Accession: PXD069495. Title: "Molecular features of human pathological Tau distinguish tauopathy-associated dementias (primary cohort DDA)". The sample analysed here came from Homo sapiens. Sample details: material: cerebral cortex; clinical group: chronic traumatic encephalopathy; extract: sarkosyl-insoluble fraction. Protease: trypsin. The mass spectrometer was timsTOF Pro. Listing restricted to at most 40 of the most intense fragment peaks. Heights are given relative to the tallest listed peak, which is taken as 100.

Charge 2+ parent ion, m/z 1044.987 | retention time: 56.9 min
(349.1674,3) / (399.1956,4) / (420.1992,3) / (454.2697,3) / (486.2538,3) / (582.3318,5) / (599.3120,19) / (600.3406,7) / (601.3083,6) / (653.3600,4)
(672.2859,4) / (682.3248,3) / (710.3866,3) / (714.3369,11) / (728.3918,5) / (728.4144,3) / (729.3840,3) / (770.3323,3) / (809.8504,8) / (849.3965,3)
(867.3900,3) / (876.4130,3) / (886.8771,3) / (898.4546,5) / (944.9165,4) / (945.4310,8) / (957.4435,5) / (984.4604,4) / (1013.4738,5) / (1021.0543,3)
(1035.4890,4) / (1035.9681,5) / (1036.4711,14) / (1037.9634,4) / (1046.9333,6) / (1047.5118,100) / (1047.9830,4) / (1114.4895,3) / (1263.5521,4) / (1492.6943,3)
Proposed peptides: {"SLGTIQQC(pam)C(pam)DAIDHLC(pam)R": "99%"}
PTMs: propionamide on C8, propionamide on C9 and propionamide on C16
Matched intensity: 32%
Cleavages seen: 8 of 16
Residues the ladder does not order: S1-L2, G3-Q6, A11-I12, H14-L15, C16-R17
Marked peaks:
(349.1674,3) <y2> / (399.1956,4) <n/a> / (420.1992,3) <n/a> / (454.2697,3) <b5-H2O> / (486.2538,3) <n/a> / (582.3318,5) <b6-H2O> / (599.3120,19) <y4> / (600.3406,7) <b6> / (601.3083,6) <n/a> / (653.3600,4) <n/a>
(672.2859,4) <y10-H2O^2> / (682.3248,3) <n/a> / (710.3866,3) <b7-H2O> / (714.3369,11) <y5> / (728.3918,5) <b7> / (728.4144,3) <n/a> / (729.3840,3) <n/a> / (770.3323,3) <n/a> / (809.8504,8) <n/a> / (849.3965,3) <n/a>
(867.3900,3) <n/a> / (876.4130,3) <n/a> / (886.8771,3) <n/a> / (898.4546,5) <y7> / (944.9165,4) <y15^2> / (945.4310,8) <n/a> / (957.4435,5) <n/a> / (984.4604,4) <n/a> / (1013.4738,5) <y8> / (1021.0543,3) <n/a>
(1035.4890,4) <n/a> / (1035.9681,5) <precursor-H2O^2> / (1036.4711,14) <precursor-NH3^2> / (1037.9634,4) <n/a> / (1046.9333,6) <n/a> / (1047.5118,100) <n/a> / (1047.9830,4) <n/a> / (1114.4895,3) <n/a> / (1263.5521,4) <n/a> / (1492.6943,3) <n/a>